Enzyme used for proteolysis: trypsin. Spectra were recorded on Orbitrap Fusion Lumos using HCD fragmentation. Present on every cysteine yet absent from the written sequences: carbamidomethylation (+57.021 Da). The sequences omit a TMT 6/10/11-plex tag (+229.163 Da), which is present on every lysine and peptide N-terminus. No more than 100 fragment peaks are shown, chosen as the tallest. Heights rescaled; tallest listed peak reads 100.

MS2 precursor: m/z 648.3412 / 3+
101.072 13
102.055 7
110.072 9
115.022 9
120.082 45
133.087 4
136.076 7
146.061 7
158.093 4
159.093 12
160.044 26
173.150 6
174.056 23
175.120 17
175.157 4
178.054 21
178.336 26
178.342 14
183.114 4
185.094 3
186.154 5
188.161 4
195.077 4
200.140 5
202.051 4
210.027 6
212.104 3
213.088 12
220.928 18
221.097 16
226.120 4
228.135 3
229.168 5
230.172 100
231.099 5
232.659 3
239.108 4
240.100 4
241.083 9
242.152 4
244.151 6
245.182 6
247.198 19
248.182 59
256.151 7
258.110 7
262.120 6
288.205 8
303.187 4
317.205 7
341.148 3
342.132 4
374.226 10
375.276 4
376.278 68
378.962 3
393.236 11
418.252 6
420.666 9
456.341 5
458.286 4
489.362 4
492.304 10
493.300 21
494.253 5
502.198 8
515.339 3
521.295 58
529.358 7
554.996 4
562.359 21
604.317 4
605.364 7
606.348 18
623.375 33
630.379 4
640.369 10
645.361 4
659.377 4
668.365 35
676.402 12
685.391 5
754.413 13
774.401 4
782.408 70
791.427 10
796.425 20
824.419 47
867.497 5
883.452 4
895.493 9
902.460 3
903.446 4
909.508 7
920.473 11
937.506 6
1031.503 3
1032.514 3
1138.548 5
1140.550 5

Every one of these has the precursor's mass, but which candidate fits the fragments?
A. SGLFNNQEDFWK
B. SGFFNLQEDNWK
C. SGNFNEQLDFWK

Answer: B

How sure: very strong
Fragment assignments: immonium Q at 101.07, immonium E at 102.06, immonium F at 120.08, immonium W at 159.09, tag ion at 230.17, b1 at 317.21, b2 at 374.23, y1 at 376.28, a3 at 493.30, b3 at 521.30, y2 at 562.36, a4 at 640.37, y3-NH3 at 659.38, b4 at 668.37, y3 at 676.40, a5 at 754.41, y4-NH3 at 774.40, b5 at 782.41, y4 at 791.43, a6 at 867.50, b6 at 895.49, y5-H2O at 902.46, y5-NH3 at 903.45, y5 at 920.47, y6-NH3 at 1031.50, y6-NH3 iso1 at 1032.51